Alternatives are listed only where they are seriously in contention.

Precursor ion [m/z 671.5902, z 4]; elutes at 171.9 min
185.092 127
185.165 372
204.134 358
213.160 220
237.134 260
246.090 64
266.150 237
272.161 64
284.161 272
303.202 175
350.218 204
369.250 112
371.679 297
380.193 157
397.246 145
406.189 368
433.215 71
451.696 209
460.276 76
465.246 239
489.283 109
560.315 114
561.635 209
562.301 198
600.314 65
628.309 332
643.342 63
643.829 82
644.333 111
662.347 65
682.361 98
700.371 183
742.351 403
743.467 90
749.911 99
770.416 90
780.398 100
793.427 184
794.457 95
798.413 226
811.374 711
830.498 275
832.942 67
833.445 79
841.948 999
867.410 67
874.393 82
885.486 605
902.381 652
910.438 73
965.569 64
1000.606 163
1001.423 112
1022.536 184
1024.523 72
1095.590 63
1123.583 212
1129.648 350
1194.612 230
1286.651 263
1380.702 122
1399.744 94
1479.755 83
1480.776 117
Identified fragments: 204.13 (y2 +GK), 303.20 (y3 +V), 489.28 (y4 +W), 560.32 (y5 +A), 885.49 (y8 +PEV), 1022.54 (y9 +H), 1123.58 (y10 +T), 562.30 (y10²⁺), 1286.65 (y11 +Y), 643.83 (y11²⁺), 1399.74 (y12 +I), 700.37 (y12²⁺), 749.91 (y13²⁺ +V), 793.43 (y14²⁺ +S), 841.95 (y15²⁺ +P), 561.64 (y15³⁺), 237.13 (b2 +VH), 350.22 (b3 +I), 465.25 (b4 +D), 628.31 (b5 +Y), 742.35 (b6 +N), 371.68 (b6²⁺), 902.38 (b7 +C(+57.02)), 451.70 (b7²⁺), 770.42 (y7-H2O), 832.94 (y15-H2O²⁺), 600.31 (a5), 874.39 (a7), 185.09 (int(PS)), 185.17 (int(VI-CO)), 213.16 (int(VI)), 266.15 (int(VPS-H2O)), 284.16 (int(VPS)), 397.25 (int(PSVI)), 644.33 (y11²⁺ 13C), 833.45 (y15-H2O²⁺ 13C)
Leading candidate: VHIDYNC(+57.02)VPSVIYTHPEVAWVGK
Confidence: 0.99
Also possible: none found
PTMs: carbamidomethylation on C7
Theoretical neutral mass: 2682.3264 Da
Error: +2.0 ppm
Share of listed intensity explained: 67%
Cleavages seen: 18 of 22
Protein match: Dihydrolipoyl dehydrogenase, mitochondrial (DLD, P09622)
Protein positions: 382-404
Species: Homo sapiens
Observed mass: 2682.332 Da
Residues the ladder does not order: V1-H2, P16-V18, G22-K23

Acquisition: Material from Homo sapiens was analysed. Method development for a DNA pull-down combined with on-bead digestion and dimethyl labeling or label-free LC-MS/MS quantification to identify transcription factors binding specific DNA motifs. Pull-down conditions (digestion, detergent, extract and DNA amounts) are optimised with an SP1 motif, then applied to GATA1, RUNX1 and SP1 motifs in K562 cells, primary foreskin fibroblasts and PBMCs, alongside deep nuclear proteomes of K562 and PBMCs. Experimental condition: material: peripheral blood mononuclear cell nuclear extract; treatment: none (nuclear proteome); extract: nuclear extract, FASP digest; method: label-free, SAX fractionation; fraction: SAX pH 4. Precursor fragmentation: HCD.